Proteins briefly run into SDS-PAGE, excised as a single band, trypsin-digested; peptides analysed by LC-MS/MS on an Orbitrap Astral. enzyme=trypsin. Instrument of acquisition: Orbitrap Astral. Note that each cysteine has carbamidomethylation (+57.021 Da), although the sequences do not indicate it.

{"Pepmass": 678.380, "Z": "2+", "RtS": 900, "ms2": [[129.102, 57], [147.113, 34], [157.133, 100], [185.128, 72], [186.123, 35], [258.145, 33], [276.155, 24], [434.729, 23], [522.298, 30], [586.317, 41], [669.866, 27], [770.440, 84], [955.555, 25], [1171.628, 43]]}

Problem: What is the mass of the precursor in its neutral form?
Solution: 1354.745 Da, i.e. (m/z − 1.00728) × 2.

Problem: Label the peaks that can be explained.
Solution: y(1)-H2O = 129.102 | y(1) = 147.113 | a(2) = 157.133 | b(2) = 185.128 | internal GK = 186.123 | y(2)-H2O = 258.145 | y(2) = 276.155 | b(9)^2 = 434.729 | b(6) = 586.317 | p-NH3^2 = 669.866 | y(7) = 770.440 | y(9) = 955.555 | y(11) = 1171.628

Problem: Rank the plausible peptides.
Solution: AIESGKPANIVEK
Estimated confidence: firm